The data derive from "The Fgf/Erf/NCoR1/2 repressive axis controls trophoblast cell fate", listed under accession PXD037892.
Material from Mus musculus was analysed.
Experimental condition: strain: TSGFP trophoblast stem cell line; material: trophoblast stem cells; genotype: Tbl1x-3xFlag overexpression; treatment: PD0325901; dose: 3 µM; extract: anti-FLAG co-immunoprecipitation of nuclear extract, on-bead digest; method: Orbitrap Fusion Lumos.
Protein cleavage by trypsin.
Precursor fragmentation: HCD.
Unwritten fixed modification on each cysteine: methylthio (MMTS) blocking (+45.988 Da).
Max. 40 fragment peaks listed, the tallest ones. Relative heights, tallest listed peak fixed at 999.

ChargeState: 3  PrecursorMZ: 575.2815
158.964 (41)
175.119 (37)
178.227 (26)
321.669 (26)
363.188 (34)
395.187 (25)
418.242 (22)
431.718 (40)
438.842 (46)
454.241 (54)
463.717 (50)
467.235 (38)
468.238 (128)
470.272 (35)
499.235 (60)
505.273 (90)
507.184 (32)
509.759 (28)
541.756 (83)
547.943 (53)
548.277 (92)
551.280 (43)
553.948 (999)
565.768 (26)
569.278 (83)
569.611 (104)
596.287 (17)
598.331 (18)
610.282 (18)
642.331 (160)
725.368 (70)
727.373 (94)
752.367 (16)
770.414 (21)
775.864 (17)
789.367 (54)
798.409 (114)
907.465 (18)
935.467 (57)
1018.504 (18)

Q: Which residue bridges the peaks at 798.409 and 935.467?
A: The gap is 137.058, which matches histidine (H), residue mass 137.059.

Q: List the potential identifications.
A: RALEQEAHM(+15.99)HSTAAR (very strong, 99%)

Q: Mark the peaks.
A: y1 = 175.119, y6^2+ = 321.669, y7-CH4SO^2+ = 363.188, y7^2+ = 395.187, y4 = 418.242, y8-CH4SO^2+ = 431.718, y8^2+ = 463.717, y9-CH4SO^2+ = 467.235, b8^2+ = 468.238, b4 = 470.272, y9^2+ = 499.235, y5 = 505.273, b9^2+ = 541.756, precursor-CH4SO^3+ = 553.948, precursor-H2O^3+ = 569.278, precursor-NH3^3+ = 569.611, b5 = 598.331, b10^2+ = 610.282, y6 = 642.331, y7-CH4SO = 725.368, b6 = 727.373, a7 = 770.414, y7 = 789.367, b7 = 798.409, b8 = 935.467, b9-CH4SO = 1018.504

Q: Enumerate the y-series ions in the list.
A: y1, y4, y5, y6, y7, y8 and y9.

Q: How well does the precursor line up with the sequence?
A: Theoretical m/z 575.2813; mass error +0.4 ppm.